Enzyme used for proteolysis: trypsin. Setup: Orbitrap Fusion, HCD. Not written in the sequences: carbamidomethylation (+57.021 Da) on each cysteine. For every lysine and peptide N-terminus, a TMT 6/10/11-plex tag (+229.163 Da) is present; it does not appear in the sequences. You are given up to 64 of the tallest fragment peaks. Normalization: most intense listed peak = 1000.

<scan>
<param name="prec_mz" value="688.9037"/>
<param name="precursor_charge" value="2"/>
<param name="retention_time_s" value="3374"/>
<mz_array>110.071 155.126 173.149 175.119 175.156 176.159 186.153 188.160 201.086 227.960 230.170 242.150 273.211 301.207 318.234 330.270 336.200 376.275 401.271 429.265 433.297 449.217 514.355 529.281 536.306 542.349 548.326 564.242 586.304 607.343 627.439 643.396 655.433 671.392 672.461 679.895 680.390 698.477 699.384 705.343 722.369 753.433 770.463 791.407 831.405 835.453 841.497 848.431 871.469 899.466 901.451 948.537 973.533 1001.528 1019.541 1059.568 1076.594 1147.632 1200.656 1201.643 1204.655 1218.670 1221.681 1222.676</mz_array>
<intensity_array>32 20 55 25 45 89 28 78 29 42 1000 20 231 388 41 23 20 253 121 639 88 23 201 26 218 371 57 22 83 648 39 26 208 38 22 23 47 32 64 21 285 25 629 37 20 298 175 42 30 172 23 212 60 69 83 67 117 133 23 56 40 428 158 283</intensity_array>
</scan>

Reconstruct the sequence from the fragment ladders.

Since the precursor at m/z 688.9037 has charge 2+, its neutral mass is 1375.793 Da.

y ladder, starting at 19.018 for water plus a proton, read from the C-terminus:
y1 376.275: +357.257 = K(+229.16)
y2 536.306: +160.031 = C(+57.02)
y3 607.343: +71.037 = A
y4 722.369: +115.026 = D
y5 835.453: +113.084 = L/I
y6 948.537: +113.084 = L/I
y7 1076.594: +128.057 = Q
Remaining mass between the last y ion and MH+: 300.21 = A with the terminal +229.16

Start at 1.007 (a proton) and follow the b series from the N-terminus:
b1 301.207: +300.200 = A with the terminal +229.16
b2 429.265: +128.058 = Q
b3 542.349: +113.084 = L/I
b4 655.433: +113.084 = L/I
b5 770.463: +115.030 = D
b6 841.497: +71.034 = A
b7 1001.528: +160.031 = C(+57.02)
Subtracting water and the last b ion from MH+: 357.26 = K(+229.16)

The peptide assignment is AQLLDACK, for which the calculated mass is 1375.790 Da. Telling L from I takes more than these masses.

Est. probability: 0.99
Explained peaks:
- cleaved tag, 230.170
- QL internal, 242.150
- a1, 273.211
- b1, 301.207
- y1, 376.275
- a2, 401.271
- b2, 429.265
- a3, 514.355
- y2, 536.306
- b3, 542.349
- y3, 607.343
- a4, 627.439
- b4, 655.433
- parent-H2O^2, 679.895
- parent-NH3^2, 680.390
- y4-NH3, 705.343
- y4, 722.369
- b5-NH3, 753.433
- b5, 770.463
- y5, 835.453
- b6, 841.497
- y6, 948.537
- a7, 973.533
- b7, 1001.528
- y7-NH3, 1059.568
- y7, 1076.594